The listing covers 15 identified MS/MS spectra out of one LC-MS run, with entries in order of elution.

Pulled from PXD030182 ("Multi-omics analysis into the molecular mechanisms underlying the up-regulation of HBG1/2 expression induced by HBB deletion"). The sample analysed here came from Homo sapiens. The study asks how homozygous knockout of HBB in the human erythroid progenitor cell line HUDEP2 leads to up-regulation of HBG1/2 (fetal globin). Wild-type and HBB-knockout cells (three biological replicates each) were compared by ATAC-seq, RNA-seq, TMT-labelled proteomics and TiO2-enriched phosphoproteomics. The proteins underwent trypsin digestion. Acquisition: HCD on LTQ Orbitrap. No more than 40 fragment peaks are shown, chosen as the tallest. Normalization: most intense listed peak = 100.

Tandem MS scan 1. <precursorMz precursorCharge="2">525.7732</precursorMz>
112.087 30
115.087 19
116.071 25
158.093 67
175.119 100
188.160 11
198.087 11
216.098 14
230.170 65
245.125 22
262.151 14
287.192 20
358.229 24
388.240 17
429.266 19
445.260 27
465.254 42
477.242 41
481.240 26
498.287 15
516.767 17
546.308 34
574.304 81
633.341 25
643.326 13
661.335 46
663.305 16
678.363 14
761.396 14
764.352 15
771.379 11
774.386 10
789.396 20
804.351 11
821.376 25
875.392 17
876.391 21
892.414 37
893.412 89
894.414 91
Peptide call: [TMT6plex]-GTGESQSR - confident, 99%
Fragment ions:
  175.119 y_1+
  262.151 y_2+
  477.242 y_4+
  663.305 y_6+
  764.352 y_7+
  287.192 b_1+
  388.240 b_2+
  445.260 b_3+
  574.304 b_4+
  661.335 b_5+
  789.396 b_6+
  158.093 y_1-NH3+
  245.125 y_2-NH3+
  643.326 b_5-H2O+
  771.379 b_6-H2O+
  546.308 a_4+
  633.341 a_5+
  761.396 a_6+
  516.767 prec-H2O++
  198.087 SQ-H2O internal
  216.098 SQ internal
  112.087 imm R-NH3
  230.170 tag ion

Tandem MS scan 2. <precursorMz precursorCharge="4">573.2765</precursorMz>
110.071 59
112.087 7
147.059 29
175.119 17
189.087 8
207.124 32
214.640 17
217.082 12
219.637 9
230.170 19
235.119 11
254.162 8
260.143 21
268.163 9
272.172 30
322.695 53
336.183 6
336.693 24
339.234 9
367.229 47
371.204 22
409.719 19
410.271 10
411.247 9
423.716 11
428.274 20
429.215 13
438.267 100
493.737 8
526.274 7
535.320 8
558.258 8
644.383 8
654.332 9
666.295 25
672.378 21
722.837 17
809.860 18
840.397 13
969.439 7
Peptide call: [+229.1629]-HAPHC[+71.0371]LSEEEGEQDRPR - probable, 90%
Fragment ions:
  175.119 y_1+
  272.172 y_2+
  428.274 y_3+
  214.640 y_3++
  336.183 y_5++
  429.215 y_7++
  493.737 y_8++
  558.258 y_9++
  666.295 y_11++
  722.837 y_12++
  809.860 y_13++
  367.229 b_1+
  438.267 b_2+
  219.637 b_2++
  535.320 b_3+
  268.163 b_3++
  672.378 b_4+
  336.693 b_4++
  423.716 b_5++
  254.162 y_2-H2O+
  411.247 y_3-NH3+
  526.274 y_4-NH3+
  654.332 y_5-NH3+
  840.397 y_7-NH3+
  969.439 y_8-NH3+
  339.234 a_1+
  410.271 a_2+
  644.383 a_4+
  189.087 SE-CO internal
  207.124 PH-CO internal
  217.082 SE internal
  235.119 PH internal
  110.071 imm H
  112.087 imm R-NH3
  230.170 tag ion

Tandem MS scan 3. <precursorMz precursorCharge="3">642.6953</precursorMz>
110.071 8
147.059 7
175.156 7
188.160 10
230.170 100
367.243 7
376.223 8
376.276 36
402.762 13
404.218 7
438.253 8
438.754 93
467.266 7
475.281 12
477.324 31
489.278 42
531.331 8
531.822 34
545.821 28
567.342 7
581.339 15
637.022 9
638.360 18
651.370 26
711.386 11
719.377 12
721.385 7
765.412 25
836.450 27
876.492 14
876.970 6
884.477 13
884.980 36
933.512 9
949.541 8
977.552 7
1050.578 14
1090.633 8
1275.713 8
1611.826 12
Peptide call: [+229.1629]-C[+71.0371]K[+229.1629]DTLANC[+71.0371]TK[+229.1629] - probable, 90%
Fragment ions:
  376.276 y_1+
  477.324 y_2+
  651.370 y_3+
  765.412 y_4+
  836.450 y_5+
  949.541 y_6+
  1050.578 y_7+
  404.218 b_1+
  438.754 b_3++
  977.552 b_4+
  489.278 b_4++
  1090.633 b_5+
  545.821 b_5++
  581.339 b_6++
  1275.713 b_7+
  638.360 b_7++
  376.223 a_1+
  637.022 prec-NH3+++
  230.170 tag ion

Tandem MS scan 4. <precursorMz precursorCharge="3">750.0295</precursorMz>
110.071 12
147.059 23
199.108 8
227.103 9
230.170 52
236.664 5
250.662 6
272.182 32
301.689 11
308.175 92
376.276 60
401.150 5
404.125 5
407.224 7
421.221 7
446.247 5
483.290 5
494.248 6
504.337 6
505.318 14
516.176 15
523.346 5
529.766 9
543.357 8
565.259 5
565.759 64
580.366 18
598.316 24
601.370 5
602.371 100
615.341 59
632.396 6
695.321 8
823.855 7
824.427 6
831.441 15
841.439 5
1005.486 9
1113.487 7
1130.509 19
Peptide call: [+229.1629]-RNDPEC[+71.0371]DLC[+71.0371]GGDPEK[+229.1629] - probable, 90%
Fragment ions:
  376.276 y_1+
  505.318 y_2+
  602.371 y_3+
  301.689 y_3++
  831.441 y_6+
  1005.486 y_7+
  250.662 b_2++
  615.341 b_3+
  308.175 b_3++
  841.439 b_5+
  421.221 b_5++
  1130.509 b_7+
  565.759 b_7++
  823.855 b_12++
  695.321 y_10-H2O++
  483.290 b_2-NH3+
  598.316 b_3-NH3+
  1113.487 b_7-NH3+
  199.108 PE-CO internal
  227.103 PE internal
  401.150 PEC[+71.0371] internal
  404.125 C[+71.0371]GGD internal
  516.176 DPEC[+71.0371] internal
  230.170 tag ion

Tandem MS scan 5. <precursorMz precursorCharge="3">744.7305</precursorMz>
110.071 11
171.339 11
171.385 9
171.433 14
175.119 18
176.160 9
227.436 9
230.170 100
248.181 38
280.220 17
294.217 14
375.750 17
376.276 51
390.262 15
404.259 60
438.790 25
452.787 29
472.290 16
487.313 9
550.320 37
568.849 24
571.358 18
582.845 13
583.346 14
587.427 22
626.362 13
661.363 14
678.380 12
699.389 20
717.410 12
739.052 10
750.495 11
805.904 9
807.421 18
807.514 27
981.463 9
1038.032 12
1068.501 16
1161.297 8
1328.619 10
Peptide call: [+229.1629]-K[+229.1629]YGPPYSC[+71.0371]EQC[+71.0371]K[+229.1629] - probable, 90%
Fragment ions:
  376.276 y_1+
  550.320 y_2+
  678.380 y_3+
  807.421 y_4+
  981.463 y_5+
  1068.501 y_6+
  1328.619 y_8+
  587.427 b_1+
  294.217 b_1++
  750.495 b_2+
  375.750 b_2++
  807.514 b_3+
  404.259 b_3++
  452.787 b_4++
  582.845 b_6++
  626.362 b_7++
  661.363 y_3-NH3+
  739.052 prec-NH3+++
  230.170 tag ion
  583.346 b_6++ 13C

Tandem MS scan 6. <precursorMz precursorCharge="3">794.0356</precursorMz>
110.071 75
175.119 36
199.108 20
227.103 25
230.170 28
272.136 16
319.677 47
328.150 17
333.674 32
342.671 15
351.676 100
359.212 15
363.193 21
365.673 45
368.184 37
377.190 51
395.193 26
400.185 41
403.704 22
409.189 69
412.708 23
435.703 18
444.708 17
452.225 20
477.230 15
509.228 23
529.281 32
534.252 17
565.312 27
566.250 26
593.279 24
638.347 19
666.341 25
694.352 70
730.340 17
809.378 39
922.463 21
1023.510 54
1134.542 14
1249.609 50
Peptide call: [TMT6plex]-EM[Oxidation]SHSAENPETLDEIYNR - confident, 99%
Fragment ions:
  175.119 y_1+
  452.225 y_3+
  565.312 y_4+
  694.352 y_5+
  809.378 y_6+
  922.463 y_7+
  1023.510 y_8+
  1249.609 y_10+
  359.212 b_1+
  593.279 b_3+
  730.340 b_4+
  365.673 b_4++
  409.189 b_5++
  444.708 b_6++
  509.228 b_7++
  566.250 b_8++
  272.136 y_2-NH3+
  1134.542 y_9-H2O+
  529.281 b_3-CH4SO+
  666.341 b_4-CH4SO+
  400.185 b_5-H2O++
  435.703 b_6-H2O++
  199.108 PE-CO internal
  227.103 PE internal
  328.150 PET internal
  110.071 imm H
  230.170 tag ion

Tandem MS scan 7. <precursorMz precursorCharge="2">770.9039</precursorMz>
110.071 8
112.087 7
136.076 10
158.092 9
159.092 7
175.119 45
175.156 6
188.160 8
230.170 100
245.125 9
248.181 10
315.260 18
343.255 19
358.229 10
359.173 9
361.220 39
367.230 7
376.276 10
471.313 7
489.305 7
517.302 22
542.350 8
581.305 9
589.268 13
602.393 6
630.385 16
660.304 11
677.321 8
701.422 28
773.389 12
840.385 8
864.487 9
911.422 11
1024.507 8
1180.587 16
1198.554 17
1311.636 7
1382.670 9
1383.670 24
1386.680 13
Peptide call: [+229.1629]-LC[+71.0371]LAYGGSDVSR - probable, 90%
Fragment ions:
  175.119 y_1+
  361.220 y_3+
  677.321 y_7+
  840.385 y_8+
  911.422 y_9+
  1024.507 y_10+
  1198.554 y_11+
  343.255 b_1+
  517.302 b_2+
  630.385 b_3+
  701.422 b_4+
  864.487 b_5+
  1180.587 b_9+
  158.092 y_1-NH3+
  245.125 y_2-NH3+
  315.260 a_1+
  489.305 a_2+
  602.393 a_3+
  359.173 C[+71.0371]LA internal
  112.087 imm R-NH3
  136.076 imm Y
  230.170 tag ion

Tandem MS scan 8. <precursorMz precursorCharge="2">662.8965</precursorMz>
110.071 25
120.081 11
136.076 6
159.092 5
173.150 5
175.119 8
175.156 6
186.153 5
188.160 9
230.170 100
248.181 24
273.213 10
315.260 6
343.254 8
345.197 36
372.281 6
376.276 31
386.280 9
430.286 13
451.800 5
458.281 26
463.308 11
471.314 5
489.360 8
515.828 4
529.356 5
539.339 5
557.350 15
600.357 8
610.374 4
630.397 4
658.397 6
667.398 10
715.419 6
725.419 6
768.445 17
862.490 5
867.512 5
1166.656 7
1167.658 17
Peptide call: [TMT6plex]-DLVTGFSK[TMT6plex] - confident, 99%
Fragment ions:
  376.276 y_1+
  463.308 y_2+
  610.374 y_3+
  667.398 y_4+
  768.445 y_5+
  867.512 y_6+
  345.197 b_1+
  458.281 b_2+
  557.350 b_3+
  658.397 b_4+
  715.419 b_5+
  862.490 b_6+
  539.339 b_3-H2O+
  430.286 a_2+
  529.356 a_3+
  120.081 imm F
  230.170 tag ion

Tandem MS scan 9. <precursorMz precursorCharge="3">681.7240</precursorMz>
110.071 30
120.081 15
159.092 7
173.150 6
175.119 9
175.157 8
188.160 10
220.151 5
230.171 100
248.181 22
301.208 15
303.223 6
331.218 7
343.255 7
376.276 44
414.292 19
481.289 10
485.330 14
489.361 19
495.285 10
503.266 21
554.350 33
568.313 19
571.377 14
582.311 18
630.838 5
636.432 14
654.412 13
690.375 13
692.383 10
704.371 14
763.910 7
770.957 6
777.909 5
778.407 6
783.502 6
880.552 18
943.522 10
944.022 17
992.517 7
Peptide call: [+229.1629]-TGDK[+229.1629]EC[+71.0371]PFFIK[+229.1629] - probable, 90%
Fragment ions:
  376.276 y_1+
  489.361 y_2+
  636.432 y_3+
  783.502 y_4+
  880.552 y_5+
  770.957 y_8++
  331.218 b_1+
  503.266 b_3+
  495.285 b_5++
  582.311 b_6++
  630.838 b_7++
  704.371 b_8++
  777.909 b_9++
  303.223 a_1+
  120.081 imm F
  230.171 tag ion
  778.407 b_9++ 13C

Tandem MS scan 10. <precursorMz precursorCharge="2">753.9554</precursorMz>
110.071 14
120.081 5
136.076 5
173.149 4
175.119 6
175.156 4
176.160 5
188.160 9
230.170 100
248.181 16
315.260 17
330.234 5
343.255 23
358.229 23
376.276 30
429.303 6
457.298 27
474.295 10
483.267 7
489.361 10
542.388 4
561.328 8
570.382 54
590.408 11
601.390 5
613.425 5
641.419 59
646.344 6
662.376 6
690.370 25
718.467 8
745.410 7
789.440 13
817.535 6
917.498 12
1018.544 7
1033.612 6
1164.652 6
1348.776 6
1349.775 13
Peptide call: [TMT6plex]-LMSEVQTLK[TMT6plex] - confident, 99%
Fragment ions:
  376.276 y_1+
  489.361 y_2+
  590.408 y_3+
  718.467 y_4+
  817.535 y_5+
  1033.612 y_7+
  1164.652 y_8+
  343.255 b_1+
  474.295 b_2+
  561.328 b_3+
  690.370 b_4+
  789.440 b_5+
  917.498 b_6+
  1018.544 b_7+
  315.260 a_1+
  662.376 a_4+
  230.170 tag ion

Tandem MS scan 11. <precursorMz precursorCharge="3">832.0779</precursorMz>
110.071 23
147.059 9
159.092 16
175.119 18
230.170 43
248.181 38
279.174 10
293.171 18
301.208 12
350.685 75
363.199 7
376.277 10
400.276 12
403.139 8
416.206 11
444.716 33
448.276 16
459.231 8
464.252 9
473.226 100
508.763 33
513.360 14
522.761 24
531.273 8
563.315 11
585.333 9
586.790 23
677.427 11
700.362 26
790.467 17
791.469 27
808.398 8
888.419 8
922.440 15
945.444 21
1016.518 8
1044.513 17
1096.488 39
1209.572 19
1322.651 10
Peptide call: [+229.1629]-AFHDMGGVQLIC[+71.0371]NNMVTSTR - probable, 90%
Fragment ions:
  175.119 y_1+
  363.199 y_3+
  563.315 y_5+
  808.398 y_7+
  922.440 y_8+
  1096.488 y_9+
  1209.572 y_10+
  1322.651 y_11+
  301.208 b_1+
  448.276 b_2+
  585.333 b_3+
  293.171 b_3++
  700.362 b_4+
  350.685 b_4++
  416.206 b_5++
  888.419 b_6+
  444.716 b_6++
  945.444 b_7+
  473.226 b_7++
  1044.513 b_8+
  522.761 b_8++
  586.790 b_9++
  1016.518 a_8+
  403.139 C[+71.0371]NN internal
  110.071 imm H
  230.170 tag ion

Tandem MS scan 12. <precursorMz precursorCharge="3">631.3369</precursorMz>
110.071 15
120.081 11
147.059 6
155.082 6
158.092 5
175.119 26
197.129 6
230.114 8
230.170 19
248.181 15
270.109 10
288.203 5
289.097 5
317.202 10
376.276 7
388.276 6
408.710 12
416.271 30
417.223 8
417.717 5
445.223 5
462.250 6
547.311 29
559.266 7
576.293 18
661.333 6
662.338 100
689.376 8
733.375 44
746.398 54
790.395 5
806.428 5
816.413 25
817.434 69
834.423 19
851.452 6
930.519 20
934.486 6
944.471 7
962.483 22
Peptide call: [+229.1629]-SVMDATQIAGLNC[+71.0371]LR - probable, 90%
Fragment ions:
  175.119 y_1+
  288.203 y_2+
  462.250 y_3+
  576.293 y_4+
  689.376 y_5+
  746.398 y_6+
  817.434 y_7+
  930.519 y_8+
  317.202 b_1+
  416.271 b_2+
  547.311 b_3+
  662.338 b_4+
  733.375 b_5+
  834.423 b_6+
  962.483 b_7+
  158.092 y_1-NH3+
  445.223 y_3-NH3+
  559.266 y_4-NH3+
  816.413 b_6-H2O+
  944.471 b_7-H2O+
  388.276 a_2+
  806.428 a_6+
  934.486 a_7+
  230.114 TQ internal
  289.097 NC[+71.0371] internal
  230.170 tag ion

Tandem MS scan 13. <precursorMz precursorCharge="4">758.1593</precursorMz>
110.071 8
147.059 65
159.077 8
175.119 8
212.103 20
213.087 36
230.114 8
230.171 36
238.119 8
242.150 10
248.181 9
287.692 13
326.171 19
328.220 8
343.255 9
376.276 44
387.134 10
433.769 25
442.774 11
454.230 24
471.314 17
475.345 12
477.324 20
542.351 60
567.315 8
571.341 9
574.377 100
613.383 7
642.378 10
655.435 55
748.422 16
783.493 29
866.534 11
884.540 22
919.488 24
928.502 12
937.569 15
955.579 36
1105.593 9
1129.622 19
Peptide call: [+229.1629]-IQALQTAC[+71.0371]PDLQLSAASVGNC[+71.0371]PTK[+229.1629] - probable, 90%
Fragment ions:
  376.276 y_1+
  477.324 y_2+
  574.377 y_3+
  287.692 y_3++
  748.422 y_4+
  919.488 y_6+
  1105.593 y_8+
  343.255 b_1+
  471.314 b_2+
  542.351 b_3+
  655.435 b_4+
  783.493 b_5+
  884.540 b_6+
  955.579 b_7+
  1129.622 b_8+
  866.534 b_6-H2O+
  937.569 b_7-H2O+
  159.077 SA internal
  212.103 QT-H2O internal
  213.087 PD internal
  230.114 QT internal
  242.150 LQ internal
  326.171 PDL internal
  387.134 C[+71.0371]PD internal
  454.230 PDLQ internal
  567.315 PDLQL internal
  230.171 tag ion

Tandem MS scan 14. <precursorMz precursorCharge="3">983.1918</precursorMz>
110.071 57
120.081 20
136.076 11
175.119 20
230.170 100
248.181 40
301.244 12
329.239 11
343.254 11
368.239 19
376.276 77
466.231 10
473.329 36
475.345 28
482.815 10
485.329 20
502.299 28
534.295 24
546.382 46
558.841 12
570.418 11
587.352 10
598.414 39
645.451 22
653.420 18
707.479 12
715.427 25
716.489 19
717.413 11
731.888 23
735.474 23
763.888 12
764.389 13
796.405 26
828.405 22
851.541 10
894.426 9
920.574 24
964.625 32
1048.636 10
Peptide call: [+229.1629]-VVGIHM[+15.9949]QGLGC[+71.0371]DEMLQGFAVAVK[+229.1629] - probable, 90%
Fragment ions:
  376.276 y_1+
  475.345 y_2+
  546.382 y_3+
  645.451 y_4+
  716.489 y_5+
  920.574 y_7+
  1048.636 y_8+
  329.239 b_1+
  485.329 b_3+
  598.414 b_4+
  735.474 b_5+
  368.239 b_5++
  534.295 b_8++
  763.888 b_12++
  828.405 b_13++
  301.244 a_1+
  570.418 a_4+
  707.479 a_5+
  110.071 imm H
  120.081 imm F
  230.170 tag ion
  764.389 b_12++ 13C

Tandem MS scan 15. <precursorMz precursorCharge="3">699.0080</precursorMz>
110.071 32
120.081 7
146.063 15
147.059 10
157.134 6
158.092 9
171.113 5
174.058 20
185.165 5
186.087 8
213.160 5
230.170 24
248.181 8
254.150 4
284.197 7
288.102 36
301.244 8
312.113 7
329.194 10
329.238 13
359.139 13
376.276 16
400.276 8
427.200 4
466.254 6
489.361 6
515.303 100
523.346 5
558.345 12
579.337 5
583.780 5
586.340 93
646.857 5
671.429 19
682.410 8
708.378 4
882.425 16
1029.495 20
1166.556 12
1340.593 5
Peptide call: [+42.0106]-MNAIVALC[+71.0371]HFC[+71.0371]ELHGPR - probable, 90%
Fragment ions:
  329.194 y_3+
  466.254 y_4+
  579.337 y_5+
  708.378 y_6+
  882.425 y_7+
  1029.495 y_8+
  1166.556 y_9+
  583.780 y_9++
  1340.593 y_10+
  174.058 b_1+
  288.102 b_2+
  359.139 b_3+
  158.092 y_1-NH3+
  146.063 a_1+
  284.197 AIV internal
  110.071 imm H
  120.081 imm F